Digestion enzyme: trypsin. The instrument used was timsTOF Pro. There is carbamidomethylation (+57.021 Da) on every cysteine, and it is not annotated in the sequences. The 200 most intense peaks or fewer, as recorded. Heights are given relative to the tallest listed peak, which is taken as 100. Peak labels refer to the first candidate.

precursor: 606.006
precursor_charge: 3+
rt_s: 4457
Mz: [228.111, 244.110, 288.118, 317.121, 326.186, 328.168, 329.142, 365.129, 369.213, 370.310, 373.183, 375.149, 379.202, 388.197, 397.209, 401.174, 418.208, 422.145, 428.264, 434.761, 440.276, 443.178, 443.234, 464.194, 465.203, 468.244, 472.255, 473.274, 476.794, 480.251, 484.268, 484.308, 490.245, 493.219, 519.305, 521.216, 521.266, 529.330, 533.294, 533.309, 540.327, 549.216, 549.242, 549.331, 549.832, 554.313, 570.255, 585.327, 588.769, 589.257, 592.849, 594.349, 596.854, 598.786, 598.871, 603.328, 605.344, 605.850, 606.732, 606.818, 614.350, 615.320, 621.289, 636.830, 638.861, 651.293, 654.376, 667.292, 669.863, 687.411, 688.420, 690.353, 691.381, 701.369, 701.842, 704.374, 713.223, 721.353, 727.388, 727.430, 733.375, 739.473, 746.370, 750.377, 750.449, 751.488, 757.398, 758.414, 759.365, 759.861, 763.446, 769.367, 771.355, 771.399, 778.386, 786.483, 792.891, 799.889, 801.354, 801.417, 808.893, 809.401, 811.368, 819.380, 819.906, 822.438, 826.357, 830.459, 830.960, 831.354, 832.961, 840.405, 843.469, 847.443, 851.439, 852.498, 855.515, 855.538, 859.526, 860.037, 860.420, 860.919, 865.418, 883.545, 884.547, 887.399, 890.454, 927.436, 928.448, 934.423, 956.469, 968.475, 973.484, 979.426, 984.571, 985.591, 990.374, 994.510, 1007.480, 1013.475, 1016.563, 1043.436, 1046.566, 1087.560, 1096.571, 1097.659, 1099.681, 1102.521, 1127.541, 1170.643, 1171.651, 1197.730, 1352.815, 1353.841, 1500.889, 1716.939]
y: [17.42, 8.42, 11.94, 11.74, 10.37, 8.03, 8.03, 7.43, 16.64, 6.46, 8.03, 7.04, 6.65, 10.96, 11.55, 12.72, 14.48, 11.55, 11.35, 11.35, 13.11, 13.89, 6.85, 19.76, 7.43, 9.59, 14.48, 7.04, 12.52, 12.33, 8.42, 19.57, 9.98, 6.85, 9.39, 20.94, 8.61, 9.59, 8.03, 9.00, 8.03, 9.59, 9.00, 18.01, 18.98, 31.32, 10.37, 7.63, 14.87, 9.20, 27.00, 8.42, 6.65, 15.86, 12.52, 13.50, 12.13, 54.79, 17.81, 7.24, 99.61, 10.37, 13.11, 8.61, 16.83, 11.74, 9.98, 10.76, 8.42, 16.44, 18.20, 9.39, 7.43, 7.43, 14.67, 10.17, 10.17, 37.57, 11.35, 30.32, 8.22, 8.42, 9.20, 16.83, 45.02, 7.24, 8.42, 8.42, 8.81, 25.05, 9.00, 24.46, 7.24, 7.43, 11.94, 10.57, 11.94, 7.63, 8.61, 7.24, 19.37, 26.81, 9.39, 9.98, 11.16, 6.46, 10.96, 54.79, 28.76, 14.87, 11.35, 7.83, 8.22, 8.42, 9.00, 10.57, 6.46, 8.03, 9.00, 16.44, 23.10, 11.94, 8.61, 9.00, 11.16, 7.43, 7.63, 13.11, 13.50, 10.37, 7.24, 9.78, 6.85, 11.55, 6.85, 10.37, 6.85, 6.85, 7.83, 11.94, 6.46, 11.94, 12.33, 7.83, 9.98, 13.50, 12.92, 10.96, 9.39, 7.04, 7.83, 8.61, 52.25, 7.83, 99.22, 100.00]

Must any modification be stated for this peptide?
No, none.

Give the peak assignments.
317.121 [b3] | 365.129 [int. GCF] | 397.209 [int. IPAD] | 422.145 [int. GCFG] | 428.264 [y8++] | 464.194 [b4] | 468.244 [int. PADLA] | 484.268 [y9-NH3++] | 493.219 [a5] | 521.216 [b5] | 540.327 [y10-H2O++] | 549.331 [y10++] | 549.832 [y10++ isotope] | 598.871 [y11++] | 614.350 [y6] | 727.430 [y7] | 750.449 [y14++] | 830.459 [y15++] | 830.960 [y15++ isotope] | 855.538 [y8] | 984.571 [y9] | 1097.659 [y10] | 1352.815 [y13] | 1716.939 [y16]

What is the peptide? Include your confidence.
VGCFGVVLEKIPADLAK
Confidence in the match: almost certain

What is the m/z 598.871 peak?
The signal at m/z 598.871 is annotated y11++: the last 11 residues (VLEKIPADLAK), charge 2+.

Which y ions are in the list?
y6, y7, y8, y9, y10, y11, y13, y14, y15 and y16.